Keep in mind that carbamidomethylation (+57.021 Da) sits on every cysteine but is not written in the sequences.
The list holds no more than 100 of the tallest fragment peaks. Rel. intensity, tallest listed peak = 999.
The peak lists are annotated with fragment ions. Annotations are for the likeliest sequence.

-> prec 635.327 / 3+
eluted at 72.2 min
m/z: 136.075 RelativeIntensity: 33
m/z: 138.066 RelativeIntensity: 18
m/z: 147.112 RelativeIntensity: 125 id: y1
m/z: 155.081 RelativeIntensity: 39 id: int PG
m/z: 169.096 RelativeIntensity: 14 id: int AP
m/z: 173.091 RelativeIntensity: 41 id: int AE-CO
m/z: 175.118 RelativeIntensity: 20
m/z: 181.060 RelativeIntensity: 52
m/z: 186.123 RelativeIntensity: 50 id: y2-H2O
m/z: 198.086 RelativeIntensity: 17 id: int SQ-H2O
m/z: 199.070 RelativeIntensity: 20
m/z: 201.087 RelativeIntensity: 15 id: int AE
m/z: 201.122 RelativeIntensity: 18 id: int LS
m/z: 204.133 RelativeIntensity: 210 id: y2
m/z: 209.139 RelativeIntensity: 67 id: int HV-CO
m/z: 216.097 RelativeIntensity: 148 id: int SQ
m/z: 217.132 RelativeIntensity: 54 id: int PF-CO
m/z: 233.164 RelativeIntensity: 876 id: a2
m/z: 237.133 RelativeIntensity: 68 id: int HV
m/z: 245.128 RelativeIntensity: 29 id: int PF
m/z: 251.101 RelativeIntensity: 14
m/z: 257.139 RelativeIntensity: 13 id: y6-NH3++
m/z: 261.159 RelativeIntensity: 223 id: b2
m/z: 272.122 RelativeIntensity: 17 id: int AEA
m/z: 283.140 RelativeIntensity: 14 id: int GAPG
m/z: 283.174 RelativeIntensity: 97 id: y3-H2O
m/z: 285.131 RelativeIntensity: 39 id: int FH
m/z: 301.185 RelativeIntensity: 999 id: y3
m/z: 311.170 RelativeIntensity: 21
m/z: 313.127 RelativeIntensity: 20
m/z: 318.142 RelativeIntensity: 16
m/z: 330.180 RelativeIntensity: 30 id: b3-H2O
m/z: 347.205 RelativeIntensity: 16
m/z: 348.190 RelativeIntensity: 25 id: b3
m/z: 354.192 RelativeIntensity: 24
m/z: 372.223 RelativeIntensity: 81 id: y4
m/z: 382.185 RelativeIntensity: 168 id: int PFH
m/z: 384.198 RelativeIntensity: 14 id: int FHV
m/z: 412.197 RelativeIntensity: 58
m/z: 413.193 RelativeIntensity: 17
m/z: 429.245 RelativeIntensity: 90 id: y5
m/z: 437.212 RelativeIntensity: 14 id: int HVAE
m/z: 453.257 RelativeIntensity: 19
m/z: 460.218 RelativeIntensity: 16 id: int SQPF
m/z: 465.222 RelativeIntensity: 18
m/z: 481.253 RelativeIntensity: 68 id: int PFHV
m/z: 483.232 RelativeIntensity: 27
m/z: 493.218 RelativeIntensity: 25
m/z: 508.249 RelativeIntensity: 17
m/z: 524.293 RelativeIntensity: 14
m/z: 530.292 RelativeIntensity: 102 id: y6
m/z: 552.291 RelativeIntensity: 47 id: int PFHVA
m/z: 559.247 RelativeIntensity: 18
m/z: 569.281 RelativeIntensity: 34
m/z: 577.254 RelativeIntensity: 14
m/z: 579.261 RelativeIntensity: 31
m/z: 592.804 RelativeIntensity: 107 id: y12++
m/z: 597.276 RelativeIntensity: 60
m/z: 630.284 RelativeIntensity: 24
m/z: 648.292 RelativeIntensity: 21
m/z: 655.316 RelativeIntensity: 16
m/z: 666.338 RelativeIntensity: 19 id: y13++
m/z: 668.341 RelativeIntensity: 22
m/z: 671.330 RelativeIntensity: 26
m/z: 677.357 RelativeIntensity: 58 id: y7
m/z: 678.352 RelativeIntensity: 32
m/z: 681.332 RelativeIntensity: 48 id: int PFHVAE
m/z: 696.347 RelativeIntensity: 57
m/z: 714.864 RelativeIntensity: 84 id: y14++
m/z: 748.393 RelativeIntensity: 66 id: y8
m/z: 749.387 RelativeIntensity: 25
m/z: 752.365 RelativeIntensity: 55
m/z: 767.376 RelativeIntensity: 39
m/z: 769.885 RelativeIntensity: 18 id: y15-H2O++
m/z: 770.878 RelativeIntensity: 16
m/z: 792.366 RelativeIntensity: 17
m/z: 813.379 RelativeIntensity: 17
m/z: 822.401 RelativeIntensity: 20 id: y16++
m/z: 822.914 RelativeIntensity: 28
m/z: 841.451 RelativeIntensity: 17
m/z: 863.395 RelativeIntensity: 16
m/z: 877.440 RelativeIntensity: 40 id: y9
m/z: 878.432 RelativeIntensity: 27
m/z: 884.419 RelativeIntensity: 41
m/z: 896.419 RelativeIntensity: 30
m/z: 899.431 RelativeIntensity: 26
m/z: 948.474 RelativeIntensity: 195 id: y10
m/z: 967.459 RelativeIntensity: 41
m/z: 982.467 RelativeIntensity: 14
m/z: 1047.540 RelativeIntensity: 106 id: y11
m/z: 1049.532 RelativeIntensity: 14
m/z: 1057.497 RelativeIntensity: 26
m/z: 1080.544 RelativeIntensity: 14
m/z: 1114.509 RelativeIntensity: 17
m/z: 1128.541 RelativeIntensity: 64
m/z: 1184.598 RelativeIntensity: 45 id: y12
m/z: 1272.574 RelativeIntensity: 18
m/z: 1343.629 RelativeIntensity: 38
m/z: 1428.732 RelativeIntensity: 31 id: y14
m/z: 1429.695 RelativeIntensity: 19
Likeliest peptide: FLSQPFHVAEAFTGAPGK, probability 0.99
Monoisotopic mass: 1902.9628 Da
Matched intensity: 77%
Cleavages seen: 16 of 17
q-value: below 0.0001
Protein: ATP synthase subunit beta (atpD, A0A0K2G7Z8)
Protein positions: 416-433
Precursor neutral mass: 1902.959 Da
Order not fixed by the main ion series: F1-L2

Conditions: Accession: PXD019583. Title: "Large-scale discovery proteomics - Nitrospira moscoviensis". Taxon: Nitrospira moscoviensis. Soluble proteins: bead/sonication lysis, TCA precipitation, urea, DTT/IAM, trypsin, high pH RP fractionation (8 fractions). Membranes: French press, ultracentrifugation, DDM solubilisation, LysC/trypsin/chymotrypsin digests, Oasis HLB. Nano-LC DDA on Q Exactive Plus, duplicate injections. The sample was digested using trypsin.